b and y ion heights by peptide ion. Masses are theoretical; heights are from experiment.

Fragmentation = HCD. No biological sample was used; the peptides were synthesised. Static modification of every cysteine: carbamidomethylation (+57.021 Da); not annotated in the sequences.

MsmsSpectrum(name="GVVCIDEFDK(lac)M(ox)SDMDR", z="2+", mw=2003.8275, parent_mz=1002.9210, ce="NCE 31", mz=[157.097, 175.119, 256.166, 290.146, 421.186, 536.213, 623.245, 770.281, 773.350, 795.327, 970.397, 1085.424, 1232.492, 1235.561, 1361.535, 1476.562, 1584.656, 1589.646, 1715.696], RelativeIntensity=[59, 56, 69, 15, 51, 20, 43, 56, 2, 2, 30, 44, 59, 1, 22, 100, 4, 25, 4], assignment=["b2", "y1", "b3", "y2", "y3", "y4", "y5", "y6", "b7", "y12²⁺", "y7", "y8", "y9", "b10", "y10", "y11", "b13", "y12", "b14"])

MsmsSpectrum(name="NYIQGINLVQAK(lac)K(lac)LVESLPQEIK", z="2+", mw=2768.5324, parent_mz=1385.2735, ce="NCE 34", mz=[147.113, 278.114, 389.239, 391.198, 576.278, 614.351, 727.435, 814.467, 916.489, 943.509, 1042.578, 1355.778, 1555.894, 1626.931], RelativeIntensity=[11, 27, 7, 20, 11, 100, 11, 16, 7, 22, 12, 9, 7, 11], assignment=["y1", "b2", "y3", "b3", "b5", "y5", "y6", "y7", "b8", "y8", "y9", "y11", "y12", "y13"])

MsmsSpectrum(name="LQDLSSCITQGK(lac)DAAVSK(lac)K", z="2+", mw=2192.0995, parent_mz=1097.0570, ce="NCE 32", mz=[147.113, 242.150, 347.229, 357.177, 434.261, 470.261, 533.329, 557.293, 604.366, 644.325, 675.404, 695.383, 759.859, 790.430, 818.914, 830.896, 990.547, 1047.568, 1146.546, 1175.627, 1203.567, 1276.674, 1389.758, 1518.710], RelativeIntensity=[15, 40, 25, 94, 100, 20, 23, 14, 28, 5, 23, 1, 1, 38, 2, 2, 12, 52, 1, 26, 3, 61, 8, 1], assignment=["y1", "b2", "y2", "b3", "y3", "b4", "y4", "b5", "y5", "b6", "y6", "y12²⁺", "b13²⁺", "y7", "y14²⁺", "b15²⁺", "y8", "y9", "b10", "y10", "b11", "y11", "y12", "b13"])

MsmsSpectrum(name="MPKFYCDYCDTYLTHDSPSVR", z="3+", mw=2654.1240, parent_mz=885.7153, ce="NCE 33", mz=[175.119, 274.187, 449.723, 458.272, 545.304, 638.320, 660.331, 775.849, 797.390, 898.438, 942.385, 1011.522, 1174.585, 1275.633, 1390.660, 1550.690], RelativeIntensity=[100, 9, 13, 26, 74, 9, 34, 9, 60, 62, 16, 28, 11, 28, 15, 10], assignment=["y1", "y2", "y8²⁺", "y4", "y5", "y11²⁺", "y6", "y13²⁺", "y7", "y8", "b7", "y9", "y10", "y11", "y12", "y13"])

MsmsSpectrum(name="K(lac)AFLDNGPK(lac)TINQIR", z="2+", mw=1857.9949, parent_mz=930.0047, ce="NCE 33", mz=[175.119, 272.160, 288.203, 416.262, 419.229, 521.306, 530.305, 532.313, 643.389, 647.340, 744.436, 761.383, 818.404, 944.552, 1041.605, 1098.627, 1212.670, 1327.696, 1329.705, 1440.781, 1571.806, 1587.849, 1658.886], RelativeIntensity=[26, 55, 11, 10, 100, 8, 34, 6, 20, 8, 29, 2, 3, 4, 48, 62, 52, 63, 11, 28, 5, 18, 4], assignment=["y1", "b2", "y2", "y3", "b3", "y8²⁺", "y4", "b4", "y5", "b5", "y6", "b6", "b7", "y7", "y8", "y9", "y10", "y11", "b11", "y12", "b13", "y13", "y14"])

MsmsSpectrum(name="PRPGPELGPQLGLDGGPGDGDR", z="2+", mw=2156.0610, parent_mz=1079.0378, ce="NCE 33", mz=[175.119, 254.161, 347.167, 408.235, 634.331, 730.311, 1427.764, 1523.745, 1810.908, 1903.914, 1982.957], RelativeIntensity=[78, 34, 90, 7, 10, 100, 94, 9, 29, 14, 15], assignment=["y1", "b2", "y3", "b4", "b6", "y8", "b14", "y16", "b19", "y20", "b21"])

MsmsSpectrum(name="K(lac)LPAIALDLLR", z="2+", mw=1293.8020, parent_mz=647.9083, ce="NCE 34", mz=[175.119, 288.203, 314.207, 401.287, 491.308, 516.314, 629.398, 700.435, 813.519, 884.556, 981.609], RelativeIntensity=[10, 3, 7, 9, 6, 4, 6, 21, 17, 11, 100], assignment=["y1", "y2", "b2", "y3", "y9²⁺", "y4", "y5", "y6", "y7", "y8", "y9"])

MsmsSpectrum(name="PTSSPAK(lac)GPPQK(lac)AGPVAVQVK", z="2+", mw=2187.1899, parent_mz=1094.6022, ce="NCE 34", mz=[147.113, 199.108, 246.181, 374.240, 695.906, 740.466, 741.378, 797.488, 1068.641, 1293.753, 1390.805, 1447.827], RelativeIntensity=[31, 40, 29, 32, 32, 33, 34, 64, 30, 51, 100, 59], assignment=["y1", "b2", "y2", "y3", "y13²⁺", "y7", "b7", "y8", "y10", "y12", "y13", "y14"])

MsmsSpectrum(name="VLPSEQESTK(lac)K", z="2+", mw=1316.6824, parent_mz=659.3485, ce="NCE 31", mz=[147.113, 213.160, 347.229, 396.709, 397.245, 448.277, 535.309, 553.272, 609.814, 664.351, 792.410, 921.452, 1008.484, 1105.537], RelativeIntensity=[17, 16, 5, 1, 1, 3, 9, 100, 1, 4, 6, 4, 8, 10], assignment=["y1", "b2", "y2", "y6²⁺", "b4", "y3", "y4", "y9²⁺", "y10²⁺", "y5", "y6", "y7", "y8", "y9"])

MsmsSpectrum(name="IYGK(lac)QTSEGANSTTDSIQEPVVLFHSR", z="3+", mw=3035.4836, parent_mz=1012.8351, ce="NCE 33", mz=[175.119, 262.151, 277.155, 399.210, 477.780, 534.292, 546.278, 659.362, 662.351, 758.431, 857.499, 954.552, 1083.595, 1107.532, 1188.077, 1211.653, 1324.737, 1627.844], RelativeIntensity=[24, 11, 9, 22, 9, 6, 19, 23, 7, 20, 9, 100, 35, 10, 6, 49, 7, 7], assignment=["y1", "y2", "b2", "y3", "y8²⁺", "b4", "y4", "y5", "b5", "y6", "y7", "y8", "y9", "b10", "y22²⁺", "y10", "y11", "y14"])

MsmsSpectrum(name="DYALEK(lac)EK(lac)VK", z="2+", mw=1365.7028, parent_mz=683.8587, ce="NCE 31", mz=[147.113, 246.181, 279.098, 350.135, 446.297, 452.753, 463.219, 509.295, 544.814, 575.340, 592.261, 775.456, 792.377, 904.499, 921.420, 1017.583, 1088.620, 1121.536, 1220.604], RelativeIntensity=[23, 9, 100, 80, 16, 5, 5, 10, 2, 19, 2, 47, 2, 69, 1, 46, 30, 1, 1], assignment=["y1", "y2", "b2", "b3", "y3", "y6²⁺", "b4", "y7²⁺", "y8²⁺", "y4", "b5", "y5", "b6", "y6", "b7", "y7", "y8", "b8", "b9"])

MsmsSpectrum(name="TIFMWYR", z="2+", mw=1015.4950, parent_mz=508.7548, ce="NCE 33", mz=[175.119, 215.139, 338.182, 362.207, 524.262, 655.302, 802.370, 915.455], RelativeIntensity=[12, 18, 5, 3, 18, 22, 100, 2], assignment=["y1", "b2", "y2", "b3", "y3", "y4", "y5", "y6"])